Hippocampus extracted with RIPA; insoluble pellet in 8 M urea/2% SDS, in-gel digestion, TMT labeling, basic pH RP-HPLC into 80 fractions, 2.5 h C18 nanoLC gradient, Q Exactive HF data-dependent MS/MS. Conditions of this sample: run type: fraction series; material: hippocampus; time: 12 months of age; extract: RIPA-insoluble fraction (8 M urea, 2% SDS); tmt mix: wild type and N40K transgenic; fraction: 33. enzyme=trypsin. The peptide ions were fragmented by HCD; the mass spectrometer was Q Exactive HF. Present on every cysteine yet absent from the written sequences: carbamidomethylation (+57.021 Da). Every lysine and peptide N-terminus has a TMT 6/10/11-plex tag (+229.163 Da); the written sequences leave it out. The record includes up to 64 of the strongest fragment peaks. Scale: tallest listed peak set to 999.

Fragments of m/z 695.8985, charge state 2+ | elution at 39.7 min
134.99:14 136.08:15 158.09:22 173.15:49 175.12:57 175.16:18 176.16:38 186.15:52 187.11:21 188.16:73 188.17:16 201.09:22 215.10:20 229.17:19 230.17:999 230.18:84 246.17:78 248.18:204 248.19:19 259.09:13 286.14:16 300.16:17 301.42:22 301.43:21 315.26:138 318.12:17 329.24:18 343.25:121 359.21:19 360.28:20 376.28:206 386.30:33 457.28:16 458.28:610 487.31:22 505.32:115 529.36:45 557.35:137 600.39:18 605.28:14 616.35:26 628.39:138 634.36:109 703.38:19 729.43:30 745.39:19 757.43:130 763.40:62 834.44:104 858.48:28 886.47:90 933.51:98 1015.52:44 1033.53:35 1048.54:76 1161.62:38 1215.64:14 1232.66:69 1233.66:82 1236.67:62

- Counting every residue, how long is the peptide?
  8 amino acid residues.

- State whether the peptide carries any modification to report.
  No, there is none to report.

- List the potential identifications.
  IDVAEEEK (near certain)

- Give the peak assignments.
  230.17	intact tag
458.28	b2
376.28	y1
628.39	b4
315.26	a1
557.35	b3
757.43	b5
343.25	b1
505.32	y2
634.36	y3
834.44	y5
933.51	y6
886.47	b6
1048.54	y7
763.40	y4
529.36	a3
1015.52	b7
729.43	a5
858.48	a6
616.35	y3-H2O
487.31	y2-H2O
201.09	internal AE
187.11	internal DV-CO
215.10	internal DV
745.39	y4-H2O
600.39	a4
300.16	internal VAE
286.14	internal DVA
259.09	internal EE

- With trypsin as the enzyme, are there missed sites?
  Zero.